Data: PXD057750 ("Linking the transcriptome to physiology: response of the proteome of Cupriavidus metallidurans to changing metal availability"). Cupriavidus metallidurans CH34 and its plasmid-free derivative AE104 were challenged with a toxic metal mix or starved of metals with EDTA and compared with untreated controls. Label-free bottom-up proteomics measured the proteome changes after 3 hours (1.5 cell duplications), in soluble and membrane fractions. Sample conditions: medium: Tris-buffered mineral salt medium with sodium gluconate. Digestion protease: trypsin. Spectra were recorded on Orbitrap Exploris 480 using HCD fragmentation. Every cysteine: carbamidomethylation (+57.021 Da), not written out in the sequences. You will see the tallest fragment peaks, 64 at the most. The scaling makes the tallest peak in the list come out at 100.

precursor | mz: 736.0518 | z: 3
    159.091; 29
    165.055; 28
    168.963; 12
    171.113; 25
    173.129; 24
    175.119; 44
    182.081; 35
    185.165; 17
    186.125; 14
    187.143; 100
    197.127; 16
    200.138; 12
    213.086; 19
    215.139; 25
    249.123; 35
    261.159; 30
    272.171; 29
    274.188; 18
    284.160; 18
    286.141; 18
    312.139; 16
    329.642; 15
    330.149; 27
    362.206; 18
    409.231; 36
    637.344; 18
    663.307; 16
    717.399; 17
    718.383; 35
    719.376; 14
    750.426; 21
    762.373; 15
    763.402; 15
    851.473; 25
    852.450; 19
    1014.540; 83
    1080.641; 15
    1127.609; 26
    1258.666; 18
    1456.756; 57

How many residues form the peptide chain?
The peptide is 19 residues long.

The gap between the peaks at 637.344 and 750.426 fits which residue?
Peak-to-peak difference 113.082; matches leucine or isoleucine (L/I), residue mass 113.084.

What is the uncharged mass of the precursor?
Taking the proton mass 1.00728 off the m/z and then multiplying by 3 gives 2205.134 Da.

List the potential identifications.
* ASMTFLVPTMIYTLLDHPR	near certain, 99%

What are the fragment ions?
175.12 is y1, 272.17 is y2, 409.23 is y3, 637.34 is y5, 750.43 is y6, 851.47 is y7, 1014.54 is y8, 1127.61 is y9, 1258.67 is y10, 1456.76 is y12, 312.14 is PTM-H2O internal, 330.15 is PTM internal, 362.21 is TFL internal